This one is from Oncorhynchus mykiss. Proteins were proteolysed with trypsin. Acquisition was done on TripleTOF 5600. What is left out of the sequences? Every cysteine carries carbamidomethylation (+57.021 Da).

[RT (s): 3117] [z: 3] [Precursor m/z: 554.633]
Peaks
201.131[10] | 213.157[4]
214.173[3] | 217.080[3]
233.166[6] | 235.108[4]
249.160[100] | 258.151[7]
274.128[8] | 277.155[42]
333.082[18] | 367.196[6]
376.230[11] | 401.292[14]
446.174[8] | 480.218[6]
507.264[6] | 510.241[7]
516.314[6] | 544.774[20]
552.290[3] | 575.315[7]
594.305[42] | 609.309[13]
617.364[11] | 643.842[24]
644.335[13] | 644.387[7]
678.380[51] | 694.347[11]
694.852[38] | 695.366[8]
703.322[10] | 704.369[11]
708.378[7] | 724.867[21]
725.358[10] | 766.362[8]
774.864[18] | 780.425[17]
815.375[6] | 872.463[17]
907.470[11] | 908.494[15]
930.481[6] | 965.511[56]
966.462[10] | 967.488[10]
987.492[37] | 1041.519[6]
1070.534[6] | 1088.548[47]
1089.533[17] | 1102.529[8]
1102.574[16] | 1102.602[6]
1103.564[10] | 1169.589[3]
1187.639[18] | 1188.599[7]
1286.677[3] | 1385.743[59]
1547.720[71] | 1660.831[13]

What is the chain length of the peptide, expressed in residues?
Number of residues: 15.

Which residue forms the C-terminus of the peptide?
Lysine, symbol K.

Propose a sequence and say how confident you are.
#1 YIVVVTDGHPLTGYK (very strong, 99%)

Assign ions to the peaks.
249.160 a2, 277.155 b2, 367.196 y3, 544.774 y10^2+, 594.305 y11^2+, 643.842 y12^2+, 678.380 y6, 872.463 y8, 987.492 y9, 1070.534 y10-H2O, 1088.548 y10, 1169.589 y11-H2O, 1286.677 y12, 1385.743 y13

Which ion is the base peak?
For m/z 249.160, the assignment is a2: the first 2 residues (YI), charge 1+, minus CO.

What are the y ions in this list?
y3, y6, y8, y9, y10, y11, y12 and y13.

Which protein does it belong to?
Collagen, type VI, alpha 1 (A0A8K9XUV1), residues 147 to 161; the same sequence is also encoded elsewhere (other genes: 3).

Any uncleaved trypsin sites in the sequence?
No site was missed.